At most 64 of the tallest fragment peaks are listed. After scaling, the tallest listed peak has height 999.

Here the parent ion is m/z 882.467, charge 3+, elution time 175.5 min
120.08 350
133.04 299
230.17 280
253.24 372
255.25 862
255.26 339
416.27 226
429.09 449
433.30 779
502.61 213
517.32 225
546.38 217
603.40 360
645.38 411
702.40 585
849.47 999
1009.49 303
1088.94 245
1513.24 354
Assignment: (tmt)-SVTQGFC(cam)FNILC(cam)VGETGIGK(tmt), highly likely
Matched intensity: 64%; Bond coverage: 9 of 19; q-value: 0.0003; Source protein: Septin (A0A3Q2FIB7); Residues: 36-55; Species: Cyprinodon variegatus; Measured neutral mass: 2644.379 Da; Residues whose order the peaks leave open: S1-V2, F8-T16, G19-K20
Marked peaks: 433.30 -> y2 | 546.38 -> y3 | 603.40 -> y4 | 416.27 -> b2 | 517.32 -> b3 | 645.38 -> b4 | 702.40 -> b5 | 849.47 -> b6 | 1009.49 -> b7 | 120.08 -> immonium F | 133.04 -> immonium C(cam) | 230.17 -> intact tag

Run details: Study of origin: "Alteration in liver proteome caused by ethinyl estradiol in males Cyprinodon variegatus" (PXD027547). Sample origin: Cyprinodon variegatus. Sample conditions: run type: fraction series; material: liver; sex: male; TMT mix: 5 ethinyl estradiol 100 ng/L pools and 5 solvent control (DMSO) pools; time: 7 days exposure. Digested with trypsin. Instrument = LTQ Orbitrap Elite.